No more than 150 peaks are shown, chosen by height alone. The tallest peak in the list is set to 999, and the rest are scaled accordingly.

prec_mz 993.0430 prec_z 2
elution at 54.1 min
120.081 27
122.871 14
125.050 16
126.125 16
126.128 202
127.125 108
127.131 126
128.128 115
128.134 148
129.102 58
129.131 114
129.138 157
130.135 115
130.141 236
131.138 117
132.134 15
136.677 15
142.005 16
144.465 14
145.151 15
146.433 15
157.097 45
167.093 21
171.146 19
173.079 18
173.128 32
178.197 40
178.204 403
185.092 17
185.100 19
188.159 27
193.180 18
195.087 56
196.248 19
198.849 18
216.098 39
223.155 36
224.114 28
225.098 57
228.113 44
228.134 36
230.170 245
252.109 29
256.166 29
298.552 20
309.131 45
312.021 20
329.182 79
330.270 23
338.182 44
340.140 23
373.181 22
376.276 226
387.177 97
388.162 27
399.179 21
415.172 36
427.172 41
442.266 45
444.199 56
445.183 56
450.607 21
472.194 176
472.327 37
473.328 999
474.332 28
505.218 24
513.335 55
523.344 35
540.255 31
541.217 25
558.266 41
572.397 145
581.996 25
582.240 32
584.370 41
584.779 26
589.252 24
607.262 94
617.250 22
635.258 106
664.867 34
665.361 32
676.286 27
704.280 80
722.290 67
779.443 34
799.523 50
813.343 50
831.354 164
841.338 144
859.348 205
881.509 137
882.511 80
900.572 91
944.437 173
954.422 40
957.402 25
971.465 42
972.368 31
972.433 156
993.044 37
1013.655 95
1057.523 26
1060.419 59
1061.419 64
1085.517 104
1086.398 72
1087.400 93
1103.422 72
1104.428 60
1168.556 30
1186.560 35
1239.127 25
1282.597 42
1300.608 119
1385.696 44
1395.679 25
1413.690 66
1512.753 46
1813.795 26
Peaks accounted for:
376.28,y1
473.33,y2
572.40,y3
799.52,y5
900.57,y6
1013.66,y7
415.17,b4
472.19,b5
635.26,b6
722.29,b7
859.35,b8
972.43,b9
1085.52,b10
1186.56,b11
1300.61,b12
1413.69,b13
1512.75,b14
617.25,b6-H2O
704.28,b7-H2O
841.34,b8-H2O
954.42,b9-H2O
1168.56,b11-H2O
584.78,b11-H2O^2
1282.60,b12-H2O
1395.68,b13-H2O
387.18,a4
444.20,a5
607.26,a6
831.35,a8
944.44,a9
1057.52,a10
1385.70,a13
993.04,precursor^2
167.09,int GH-CO
195.09,int GH
216.10,int TN
225.10,int SH
228.13,int NI
252.11,int GGH
309.13,int GGHG
329.18,int LTN
338.18,int SHI
388.16,int YSH
442.27,int ILTN
445.18,int HGYS
230.17,tag ion
126.13,reporter ion
126.13,reporter ion
127.13,reporter ion
127.13,reporter ion
128.13,reporter ion
128.13,reporter ion
129.13,reporter ion
129.14,reporter ion
130.14,reporter ion
130.14,reporter ion
131.14,reporter ion
474.33,y2 M+1
Putative peptide: YGGHGYSHILTNIVPK(tmt)
Confidence: 99%
PTMs: a TMT 6/10/11-plex tag on K16
Chemical formula: C89[13C]4H142N23[15N]O24
Calculated monoisotopic mass: 1984.0733 Da
Precursor mass error: -1.0 ppm
Cleavages seen: 12 of 15
From protein: N-acetyltaurine hydrolase (Pter, Q60866)
Residues: 308-323
Protein's organism: Mus musculus
Neutral mass: 1984.071 Da
Order not shown by the fragments: Y1-H4

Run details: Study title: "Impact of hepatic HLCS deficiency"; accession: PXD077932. organism=Mus musculus. Recorded for this sample: run type: fraction series; material: liver; genotype: Hlcs floxed; time: 24 h fasted; tmt mix: eGFP-injected control and iCre-injected Hlcs liver knockout; fraction: 7. Protein digestion was performed with trypsin. Acquisition details: instrument Orbitrap Fusion Lumos, fragmentation HCD.